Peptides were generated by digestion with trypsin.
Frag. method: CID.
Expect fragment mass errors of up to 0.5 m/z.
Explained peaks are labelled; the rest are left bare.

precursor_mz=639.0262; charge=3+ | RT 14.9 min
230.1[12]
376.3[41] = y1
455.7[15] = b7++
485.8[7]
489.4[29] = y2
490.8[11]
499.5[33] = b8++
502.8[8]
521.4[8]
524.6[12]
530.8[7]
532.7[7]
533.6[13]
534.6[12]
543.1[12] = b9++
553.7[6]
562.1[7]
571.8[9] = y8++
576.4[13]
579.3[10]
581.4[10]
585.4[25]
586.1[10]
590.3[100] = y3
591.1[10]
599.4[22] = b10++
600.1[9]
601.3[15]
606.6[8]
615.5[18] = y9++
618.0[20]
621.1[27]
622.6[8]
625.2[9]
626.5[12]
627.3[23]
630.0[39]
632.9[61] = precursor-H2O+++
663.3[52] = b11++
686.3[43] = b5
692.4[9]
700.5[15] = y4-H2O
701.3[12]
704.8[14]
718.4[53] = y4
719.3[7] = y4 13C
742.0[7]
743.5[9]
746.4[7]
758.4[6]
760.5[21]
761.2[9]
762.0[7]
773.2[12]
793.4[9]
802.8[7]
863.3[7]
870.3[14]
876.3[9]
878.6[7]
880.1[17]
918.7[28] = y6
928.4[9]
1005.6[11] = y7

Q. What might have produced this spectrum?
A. [TMT6plex]-AAAQDSHSSIQTIK[TMT6plex], 0.99

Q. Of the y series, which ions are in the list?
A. y1, y2, y3, y4, y6, y7, y8 and y9.

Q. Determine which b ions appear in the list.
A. b5, b7, b8, b9, b10 and b11.

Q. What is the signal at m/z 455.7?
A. m/z 455.7: b7++, the first 7 residues (AAAQDSH), charge 2+.